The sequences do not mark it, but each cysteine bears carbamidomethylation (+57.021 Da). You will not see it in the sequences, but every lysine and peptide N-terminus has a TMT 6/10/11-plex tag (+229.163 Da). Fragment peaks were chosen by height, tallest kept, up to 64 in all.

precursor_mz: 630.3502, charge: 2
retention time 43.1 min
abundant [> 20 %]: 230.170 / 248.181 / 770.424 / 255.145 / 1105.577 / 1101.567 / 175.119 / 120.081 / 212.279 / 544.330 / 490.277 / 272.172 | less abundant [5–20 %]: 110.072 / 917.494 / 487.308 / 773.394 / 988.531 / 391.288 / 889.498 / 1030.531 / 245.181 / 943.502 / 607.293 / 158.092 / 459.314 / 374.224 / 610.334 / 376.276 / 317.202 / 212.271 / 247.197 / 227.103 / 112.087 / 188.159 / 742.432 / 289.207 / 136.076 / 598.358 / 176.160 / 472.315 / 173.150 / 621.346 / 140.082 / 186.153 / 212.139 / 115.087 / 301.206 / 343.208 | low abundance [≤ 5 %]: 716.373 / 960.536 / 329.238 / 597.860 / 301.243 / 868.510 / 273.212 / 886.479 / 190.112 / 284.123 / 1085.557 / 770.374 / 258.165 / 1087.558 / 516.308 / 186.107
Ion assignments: 112.087 = Imm-R-NH3; 120.081 = Imm-F; 158.092 = y1-NH3; 175.119 = y1; 230.170 = cleaved tag; 255.145 = y2-NH3; 272.172 = y2; 284.123 = internal-GPE; 289.207 = a1; 317.202 = b1; 343.208 = y3; 374.224 = b2; 459.314 = a3; 487.308 = b3; 490.277 = y4; 544.330 = b4; 621.346 = precursor-H2O^2; 716.373 = y6; 742.432 = a6; 770.424 = b6; 773.394 = y7; 886.479 = y8; 889.498 = a7; 917.494 = b7; 943.502 = y9; 960.536 = a8; 988.531 = b8
Plausible peptides:
- SGLGPEFAPR	very strong, 99%
Calculated mass: 1258.6873 Da | Precursor error: -1.1 ppm | Bonds covered: 8 of 9 | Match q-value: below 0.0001 | Protein's organism: Synechococcus elongatus | Measured neutral mass: 1258.686 Da

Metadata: Organism: Synechococcus elongatus PCC 7942 = FACHB-805. Sample conditions: strain: PCC 7942; method: TMT labelling, nanoLC-MS/MS Q Exactive HF-X, HCD DDA; mixed conditions: uninduced, 2 h induced, 4 h induced degron system (3 replicates each). Digestion: trypsin.